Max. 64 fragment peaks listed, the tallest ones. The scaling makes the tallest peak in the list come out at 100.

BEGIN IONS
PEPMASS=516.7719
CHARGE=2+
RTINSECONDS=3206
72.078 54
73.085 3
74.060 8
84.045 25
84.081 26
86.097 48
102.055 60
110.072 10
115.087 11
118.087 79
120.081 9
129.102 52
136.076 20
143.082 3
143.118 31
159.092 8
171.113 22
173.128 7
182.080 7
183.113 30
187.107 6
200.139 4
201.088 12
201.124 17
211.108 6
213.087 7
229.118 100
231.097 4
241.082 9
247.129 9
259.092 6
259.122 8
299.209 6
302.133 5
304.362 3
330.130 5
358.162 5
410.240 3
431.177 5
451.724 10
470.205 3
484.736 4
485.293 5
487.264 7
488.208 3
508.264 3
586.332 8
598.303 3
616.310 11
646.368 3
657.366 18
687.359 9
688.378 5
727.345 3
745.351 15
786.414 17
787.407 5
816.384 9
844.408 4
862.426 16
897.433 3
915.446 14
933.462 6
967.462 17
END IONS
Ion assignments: 118.087 y1 +V, 247.129 y2 +E, 862.426 y7, 933.462 y8 +A, 171.113 b2 +VA, 299.209 b3 +K, 485.293 b4 +W, 586.332 b5 +T, 657.366 b6 +A, 786.414 b7 +E, 915.446 b8 +E, 229.118 y2-18, 358.162 y3-18, 844.408 y7-18, 897.433 b8-18, 143.118 a2, 508.264 parent-17(2+), 200.139 internal-AK, 201.088 internal-AE, 231.097 internal-EE-28, 241.082 internal-EE-18, 259.092 internal-EE, 302.133 internal-TAE, 330.130 internal-AEE, 431.177 internal-TAEE, 487.264 internal-AKWT, 72.078 imm V, 74.060 imm T, 84.045 imm E-18, 84.081 imm K-17, 102.055 imm E, 159.092 imm W
Top candidate: VAKWTAEEV (prob. 0.99)
Modified residues: none | Error: +0.5 ppm | Explained intensity: 62% | Bonds covered: 8 of 8 | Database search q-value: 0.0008 | Observed mass: 1031.529 Da

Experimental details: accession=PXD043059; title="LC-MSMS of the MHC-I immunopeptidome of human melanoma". The sample is from Homo sapiens. Sample conditions: extract: MHC class I immunoprecipitated peptides. Keep in mind that nobody digested this sample with a protease before measuring it. Instrument used: orbitrap.